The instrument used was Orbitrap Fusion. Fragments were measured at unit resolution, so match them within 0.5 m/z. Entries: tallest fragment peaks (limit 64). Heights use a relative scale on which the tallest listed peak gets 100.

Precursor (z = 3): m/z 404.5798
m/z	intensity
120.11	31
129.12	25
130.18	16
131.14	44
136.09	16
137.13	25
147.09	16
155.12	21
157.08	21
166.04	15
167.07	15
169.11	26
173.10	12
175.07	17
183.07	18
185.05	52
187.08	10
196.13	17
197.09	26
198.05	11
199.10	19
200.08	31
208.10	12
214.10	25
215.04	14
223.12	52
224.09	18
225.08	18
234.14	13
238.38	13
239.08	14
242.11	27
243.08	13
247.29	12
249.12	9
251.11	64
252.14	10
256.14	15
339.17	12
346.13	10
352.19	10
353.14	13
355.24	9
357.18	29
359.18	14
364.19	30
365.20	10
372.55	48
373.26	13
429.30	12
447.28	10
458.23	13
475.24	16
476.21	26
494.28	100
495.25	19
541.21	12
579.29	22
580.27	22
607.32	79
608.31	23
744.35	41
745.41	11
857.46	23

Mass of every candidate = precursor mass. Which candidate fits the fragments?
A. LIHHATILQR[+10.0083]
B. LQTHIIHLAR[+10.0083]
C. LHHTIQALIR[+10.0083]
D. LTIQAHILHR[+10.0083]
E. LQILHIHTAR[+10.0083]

E. b and y ions matched in the spectrum: 6 for A, 3 for B, 4 for C, 2 for D and 12 for E.

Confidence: 0.99
Fragment assignments: y1+ 185.05, a2+ 214.10, b2-NH3+ 225.08, y2-NH3+ 239.08, b2+ 242.11, y2+ 256.14, y3-H2O+ 339.17, b3+ 355.24, y3+ 357.18, y6++ 372.55, y7++ 429.30, y4-H2O+ 476.21, y4+ 494.28, y4+ M+1 495.25, y5+ 607.32, y5+ M+1 608.31, y6+ 744.35, y6+ M+1 745.41, y7+ 857.46